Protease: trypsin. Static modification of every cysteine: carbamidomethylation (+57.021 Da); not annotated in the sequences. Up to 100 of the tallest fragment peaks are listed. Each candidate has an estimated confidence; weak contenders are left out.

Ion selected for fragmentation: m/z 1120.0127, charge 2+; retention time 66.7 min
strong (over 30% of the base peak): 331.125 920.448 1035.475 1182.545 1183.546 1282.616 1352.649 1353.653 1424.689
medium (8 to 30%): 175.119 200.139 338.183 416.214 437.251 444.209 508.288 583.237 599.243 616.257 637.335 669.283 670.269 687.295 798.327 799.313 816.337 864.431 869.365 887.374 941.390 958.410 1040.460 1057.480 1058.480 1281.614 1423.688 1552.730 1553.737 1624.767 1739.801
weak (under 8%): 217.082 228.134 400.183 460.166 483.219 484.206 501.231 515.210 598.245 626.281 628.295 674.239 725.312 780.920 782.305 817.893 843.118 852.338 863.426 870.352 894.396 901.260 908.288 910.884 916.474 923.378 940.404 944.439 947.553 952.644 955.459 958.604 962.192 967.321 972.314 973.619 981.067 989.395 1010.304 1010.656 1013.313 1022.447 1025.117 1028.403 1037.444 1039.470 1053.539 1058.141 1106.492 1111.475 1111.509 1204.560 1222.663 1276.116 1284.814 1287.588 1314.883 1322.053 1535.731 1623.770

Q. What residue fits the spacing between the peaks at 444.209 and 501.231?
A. The residue matching the gap of 57.022 is glycine (G), residue mass 57.021.

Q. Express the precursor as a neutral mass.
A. Using (m/z − 1.00728) × 2, the mass is 2238.011 Da.

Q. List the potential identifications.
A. {"SENIGDAEAAVFDGPEEAVYR": 0.99}

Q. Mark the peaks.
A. {"175.119": "y(1)", "200.139": "internal-NI-CO", "217.082": "b(2)", "228.134": "internal-NI", "331.125": "b(3)", "338.183": "y(2)", "400.183": "internal-NIGD", "416.214": "a(4)", "437.251": "y(3)", "444.209": "b(4)", "483.219": "b(5)-H2O", "484.206": "b(5)-NH3", "501.231": "b(5)", "508.288": "y(4)", "598.245": "b(6)-H2O", "616.257": "b(6)", "637.335": "y(5)", "669.283": "b(7)-H2O", "670.269": "b(7)-NH3", "687.295": "b(7)", "798.327": "b(8)-H2O", "799.313": "b(8)-NH3", "816.337": "b(8)", "863.426": "y(7)", "869.365": "b(9)-H2O", "870.352": "b(9)-NH3", "887.374": "b(9)", "920.448": "y(8)", "940.404": "b(10)-H2O", "941.390": "b(10)-NH3", "958.410": "b(10)", "1035.475": "y(9)", "1039.470": "b(11)-H2O", "1040.460": "b(11)-NH3", "1057.480": "b(11)", "1058.480": "b(11) 13C", "1182.545": "y(10)", "1183.546": "y(10) 13C", "1281.614": "y(11)", "1352.649": "y(12)", "1423.688": "y(13)", "1552.730": "y(14)", "1553.737": "y(14) 13C", "1623.770": "y(15)"}

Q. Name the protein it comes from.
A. AP2 domain transcription factor AP2XI-2 (AP2XI2, A0A125YJB8), residues 771 to 791.

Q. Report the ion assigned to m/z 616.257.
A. m/z 616.257 is due to b(6), that is, the first 6 residues (SENIGD), charge 1+.

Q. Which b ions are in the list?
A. b2, b3, b4, b5, b6, b7, b8, b9, b10 and b11.

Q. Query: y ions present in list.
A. y1, y2, y3, y4, y5, y7, y8, y9, y10, y11, y12, y13, y14 and y15.